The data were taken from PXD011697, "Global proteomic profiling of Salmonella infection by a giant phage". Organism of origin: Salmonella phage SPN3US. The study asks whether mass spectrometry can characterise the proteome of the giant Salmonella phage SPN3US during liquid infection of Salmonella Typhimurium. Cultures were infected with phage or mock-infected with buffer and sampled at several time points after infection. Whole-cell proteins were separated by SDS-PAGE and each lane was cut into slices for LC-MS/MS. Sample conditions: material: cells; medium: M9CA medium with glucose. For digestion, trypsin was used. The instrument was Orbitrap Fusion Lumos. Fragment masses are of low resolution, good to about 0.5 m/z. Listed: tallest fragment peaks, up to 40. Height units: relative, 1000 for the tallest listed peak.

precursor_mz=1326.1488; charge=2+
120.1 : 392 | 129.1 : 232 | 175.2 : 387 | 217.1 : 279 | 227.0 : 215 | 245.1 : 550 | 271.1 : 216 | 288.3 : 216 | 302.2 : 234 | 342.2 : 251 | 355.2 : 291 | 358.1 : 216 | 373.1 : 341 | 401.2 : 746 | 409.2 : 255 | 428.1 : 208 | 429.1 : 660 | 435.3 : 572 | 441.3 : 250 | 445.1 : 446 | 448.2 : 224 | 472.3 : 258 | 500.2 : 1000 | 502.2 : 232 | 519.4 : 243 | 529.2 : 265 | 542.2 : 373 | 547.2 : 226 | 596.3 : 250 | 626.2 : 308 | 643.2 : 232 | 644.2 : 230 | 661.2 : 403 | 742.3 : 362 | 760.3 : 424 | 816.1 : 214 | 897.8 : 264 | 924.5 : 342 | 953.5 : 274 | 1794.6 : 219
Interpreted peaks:
175.2	y1 +R
288.3	y2 +L
435.3	y3 +F
924.5	y8
1794.6	y16
897.8	y16++
448.2	b5
547.2	b6 +V
661.2	b7 +N
760.3	b8 +V
271.1	y2-NH3
302.2	b3-H2O
373.1	b4-H2O
529.2	b6-H2O
643.2	b7-H2O
742.3	b8-H2O
519.4	a6
Peptide call: FATAGVNVPDSVFYTSAMATADFLR
Match confidence: 90%
Elemental formula: C120H179N29O37S
Explained intensity: 39%
Bond coverage: 9 of 24
Neutral mass: 2650.283 Da
Residues whose order the peaks leave open: F1-G5, D10-A17, M18-D22